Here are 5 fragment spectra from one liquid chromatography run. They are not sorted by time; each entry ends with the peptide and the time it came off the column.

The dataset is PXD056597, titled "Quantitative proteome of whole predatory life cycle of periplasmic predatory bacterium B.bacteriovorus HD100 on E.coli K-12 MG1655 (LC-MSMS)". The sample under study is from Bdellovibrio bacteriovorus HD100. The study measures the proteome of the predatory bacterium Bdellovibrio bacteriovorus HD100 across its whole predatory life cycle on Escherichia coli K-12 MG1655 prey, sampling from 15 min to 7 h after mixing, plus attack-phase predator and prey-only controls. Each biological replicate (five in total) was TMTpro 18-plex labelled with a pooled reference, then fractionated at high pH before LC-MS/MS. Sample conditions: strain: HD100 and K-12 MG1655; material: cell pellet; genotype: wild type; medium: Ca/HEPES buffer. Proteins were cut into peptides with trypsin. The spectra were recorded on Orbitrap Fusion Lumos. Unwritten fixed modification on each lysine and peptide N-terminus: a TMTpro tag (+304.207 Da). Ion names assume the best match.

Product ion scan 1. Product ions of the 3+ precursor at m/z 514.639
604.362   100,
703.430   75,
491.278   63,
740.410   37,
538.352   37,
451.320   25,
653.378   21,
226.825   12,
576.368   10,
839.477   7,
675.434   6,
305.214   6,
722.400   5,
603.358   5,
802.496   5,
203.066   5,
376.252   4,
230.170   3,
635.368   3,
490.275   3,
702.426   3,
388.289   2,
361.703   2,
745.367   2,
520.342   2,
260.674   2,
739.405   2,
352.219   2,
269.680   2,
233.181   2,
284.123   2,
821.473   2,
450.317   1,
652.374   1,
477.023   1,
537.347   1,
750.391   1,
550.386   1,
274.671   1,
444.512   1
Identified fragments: {"y1": 451.320, "y2": 538.352, "y2++": 269.680, "y3": 653.378, "y4": 740.410, "y5": 839.477, "b1": 376.252, "b2": 491.278, "b3": 604.362, "b4": 703.430, "b5": 802.496, "y2-H2O": 520.342, "y2-H2O++": 260.674, "y3-H2O": 635.368, "y4-H2O": 722.400, "y4-H2O++": 361.703, "y5-H2O": 821.473, "a3": 576.368, "a4": 675.434, "int SD": 203.066, "cleaved tag": 305.214}
Peptide: ADIVVSDSK
Match probability: 99%
Retention time: 55.6 min

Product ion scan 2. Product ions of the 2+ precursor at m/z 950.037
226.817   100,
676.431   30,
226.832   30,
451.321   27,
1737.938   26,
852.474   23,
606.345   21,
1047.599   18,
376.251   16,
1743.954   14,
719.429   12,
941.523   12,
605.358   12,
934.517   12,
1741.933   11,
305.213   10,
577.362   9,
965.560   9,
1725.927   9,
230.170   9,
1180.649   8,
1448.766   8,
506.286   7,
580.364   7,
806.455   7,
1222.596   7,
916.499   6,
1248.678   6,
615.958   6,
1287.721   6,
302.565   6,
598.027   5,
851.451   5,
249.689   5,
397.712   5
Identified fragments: {"y1": 451.321, "y2": 580.364, "y5": 852.474, "y6": 965.560, "y8": 1180.649, "b1": 376.251, "b3": 606.345, "b4": 719.429, "b5": 806.455, "b6": 934.517, "b7": 1047.599, "b9": 1248.678, "b11": 1448.766, "b6-H2O": 916.499, "prec-NH3++": 941.523, "cleaved tag": 305.213}
Peptide: ATEISQISNAEK
Match probability: 99%
Retention time: 56.9 min

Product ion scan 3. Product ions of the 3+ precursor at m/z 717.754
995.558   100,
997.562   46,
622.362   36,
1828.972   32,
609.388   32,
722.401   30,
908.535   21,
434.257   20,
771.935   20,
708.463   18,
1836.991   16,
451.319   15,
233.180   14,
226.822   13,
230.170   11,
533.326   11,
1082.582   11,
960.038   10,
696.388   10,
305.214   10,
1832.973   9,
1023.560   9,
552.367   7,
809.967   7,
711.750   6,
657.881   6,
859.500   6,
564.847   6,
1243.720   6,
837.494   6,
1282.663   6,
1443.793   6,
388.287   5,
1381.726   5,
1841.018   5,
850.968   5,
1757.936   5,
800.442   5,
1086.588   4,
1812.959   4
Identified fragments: {"y1": 451.319, "y2": 552.367, "y3": 609.388, "y4": 708.463, "y5": 837.494, "y6": 908.535, "y7": 1023.560, "y9++": 809.967, "y10++": 859.500, "b1": 434.257, "b2": 533.326, "b3": 696.388, "b4++": 564.847, "b5": 1243.720, "b5++": 622.362, "b6++": 657.881, "b7": 1443.793, "b7++": 722.401, "b8++": 771.935, "b9++": 800.442, "b10++": 850.968, "prec-H2O+++": 711.750, "cleaved tag": 305.214}
Peptide: EVYKDAEVGTK
Match probability: 99%
Retention time: 52.4 min

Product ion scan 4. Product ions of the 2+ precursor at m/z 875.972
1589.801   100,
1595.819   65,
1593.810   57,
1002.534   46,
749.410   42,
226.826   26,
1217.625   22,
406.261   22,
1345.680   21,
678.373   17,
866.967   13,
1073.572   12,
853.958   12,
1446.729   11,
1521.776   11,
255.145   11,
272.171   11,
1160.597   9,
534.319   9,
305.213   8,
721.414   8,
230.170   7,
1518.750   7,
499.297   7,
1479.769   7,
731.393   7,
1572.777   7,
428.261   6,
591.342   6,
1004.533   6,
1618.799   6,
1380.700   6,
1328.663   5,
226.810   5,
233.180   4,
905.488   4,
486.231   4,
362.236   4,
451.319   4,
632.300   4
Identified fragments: {"y2": 272.171, "y4": 428.261, "y5": 499.297, "y9": 905.488, "y10": 1002.534, "y11": 1073.572, "y12": 1160.597, "y13": 1217.625, "y14": 1345.680, "b1": 406.261, "b2": 534.319, "b3": 591.342, "b4": 678.373, "b5": 749.410, "b8": 1004.533, "b12": 1380.700, "b13": 1479.769, "y2-NH3": 255.145, "y14-NH3": 1328.663, "b5-H2O": 731.393, "a5": 721.414, "prec-H2O++": 866.967, "cleaved tag": 305.213}
Peptide: TQGSAPGTFTAGVPR
Match probability: 99%
Retention time: 51.6 min

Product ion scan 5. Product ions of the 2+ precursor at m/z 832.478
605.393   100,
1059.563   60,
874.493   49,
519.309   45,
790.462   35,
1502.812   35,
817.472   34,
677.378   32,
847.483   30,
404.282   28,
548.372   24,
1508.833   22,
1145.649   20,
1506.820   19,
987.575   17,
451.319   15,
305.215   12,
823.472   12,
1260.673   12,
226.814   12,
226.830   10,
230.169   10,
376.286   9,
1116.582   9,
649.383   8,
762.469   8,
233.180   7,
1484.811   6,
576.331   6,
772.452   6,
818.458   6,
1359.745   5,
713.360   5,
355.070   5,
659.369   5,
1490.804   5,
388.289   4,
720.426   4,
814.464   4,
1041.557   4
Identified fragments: {"y1": 451.319, "y2": 548.372, "y3": 605.393, "y4": 720.426, "y5": 817.472, "y6": 874.493, "y7": 987.575, "y9": 1145.649, "y10": 1260.673, "b1": 404.282, "b2": 519.309, "b3": 576.331, "b4": 677.378, "b5": 790.462, "b6": 847.483, "b8": 1059.563, "b9": 1116.582, "b4-H2O": 659.369, "b5-H2O": 772.452, "b8-H2O": 1041.557, "a1": 376.286, "a4": 649.383, "a5": 762.469, "prec-H2O++": 823.472, "cleaved tag": 305.215}
Peptide: VDGTLGPDGPK
Match probability: 99%
Retention time: 55.1 min